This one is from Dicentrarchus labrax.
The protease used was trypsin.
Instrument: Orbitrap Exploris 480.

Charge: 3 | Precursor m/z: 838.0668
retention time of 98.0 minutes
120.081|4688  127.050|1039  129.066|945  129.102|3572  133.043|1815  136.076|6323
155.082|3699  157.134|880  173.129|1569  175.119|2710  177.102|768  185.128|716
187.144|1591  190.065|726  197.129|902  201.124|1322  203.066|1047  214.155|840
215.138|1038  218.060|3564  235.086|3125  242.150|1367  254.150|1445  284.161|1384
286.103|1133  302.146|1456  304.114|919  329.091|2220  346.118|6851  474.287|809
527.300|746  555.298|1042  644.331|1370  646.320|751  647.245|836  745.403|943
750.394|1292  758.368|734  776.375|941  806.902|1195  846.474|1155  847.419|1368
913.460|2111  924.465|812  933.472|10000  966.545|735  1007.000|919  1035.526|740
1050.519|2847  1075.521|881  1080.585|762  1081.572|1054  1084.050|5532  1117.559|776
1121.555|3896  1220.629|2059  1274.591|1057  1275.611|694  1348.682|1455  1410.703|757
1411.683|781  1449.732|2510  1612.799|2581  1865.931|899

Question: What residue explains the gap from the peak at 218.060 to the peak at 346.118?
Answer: The peaks are 128.058 apart, matching glutamine (Q) with residue mass 128.059.

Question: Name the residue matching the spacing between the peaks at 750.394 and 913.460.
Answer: The difference is 163.066, which corresponds to tyrosine (Y), residue mass 163.063.

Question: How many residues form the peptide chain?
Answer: Residues: 21.

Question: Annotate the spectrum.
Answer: y1 = 175.119 | y3 = 474.287 | y5 = 750.394 | y6 = 913.460 | y7 = 1050.519 | y8 = 1121.555 | y9 = 1220.629 | y10 = 1348.682 | y11 = 1449.732 | y12 = 1612.799 | y12(2+) = 806.902 | y15 = 1865.931 | y15(2+) = 933.472 | y16(2+) = 1007.000 | y17(2+) = 1035.526 | y18(2+) = 1084.050 | b2 = 218.060 | b3 = 346.118 | y13-H2O(2+) = 847.419 | y15-H2O(2+) = 924.465 | y18-NH3(2+) = 1075.521 | b3-NH3 = 329.091 | a1 = 133.043 | a2 = 190.065 | int. PG = 155.082 | int. PGV = 254.150 | int. PGFPGV = 555.298 | int. PGVYTQ = 646.320 | F immonium = 120.081 | Y immonium = 136.076

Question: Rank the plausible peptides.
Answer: C(cam)GQPGFPGVYTQVAHYFEWIR (99%)

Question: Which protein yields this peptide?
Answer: trypsin (cfi, A0A8C4H1E1), residues 618 to 638.

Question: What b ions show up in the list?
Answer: b2 and b3.

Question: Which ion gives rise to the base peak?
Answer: For m/z 933.472, the assignment is y15(2+): the last 15 residues (PGVYTQVAHYFEWIR), charge 2+.